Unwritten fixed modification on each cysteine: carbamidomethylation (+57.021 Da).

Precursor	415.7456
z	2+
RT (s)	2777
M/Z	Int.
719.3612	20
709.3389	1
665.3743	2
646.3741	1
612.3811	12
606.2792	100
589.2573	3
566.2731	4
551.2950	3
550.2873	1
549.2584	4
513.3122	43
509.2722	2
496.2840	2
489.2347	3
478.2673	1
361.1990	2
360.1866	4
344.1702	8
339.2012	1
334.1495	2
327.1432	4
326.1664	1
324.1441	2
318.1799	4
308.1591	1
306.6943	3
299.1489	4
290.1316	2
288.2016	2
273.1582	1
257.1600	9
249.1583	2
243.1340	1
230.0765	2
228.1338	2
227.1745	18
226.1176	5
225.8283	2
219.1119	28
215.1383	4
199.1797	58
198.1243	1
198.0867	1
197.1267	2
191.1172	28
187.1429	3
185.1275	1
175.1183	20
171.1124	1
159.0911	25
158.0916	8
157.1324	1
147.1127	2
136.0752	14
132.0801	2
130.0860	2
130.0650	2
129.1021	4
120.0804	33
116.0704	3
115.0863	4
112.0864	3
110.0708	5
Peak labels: 112.0864 immonium R-NH3, 120.0804 immonium F, 158.0916 y1-NH3, 175.1183 y1, 191.1172 a2, 219.1119 b2, 257.1600 y4++, 288.2016 y2, 306.6943 y5++, 318.1799 b3, 339.2012 int PQL, 496.2840 y4-NH3, 513.3122 y4, 612.3811 y5
Ranked matches: {"AFVPQLR": "80%", "something else": "20%"}

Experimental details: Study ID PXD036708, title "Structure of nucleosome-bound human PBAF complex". Sample from Homo sapiens. The proteins were cleaved with trypsin. Spectra were acquired by HCD fragmentation; the instrument was Q Exactive.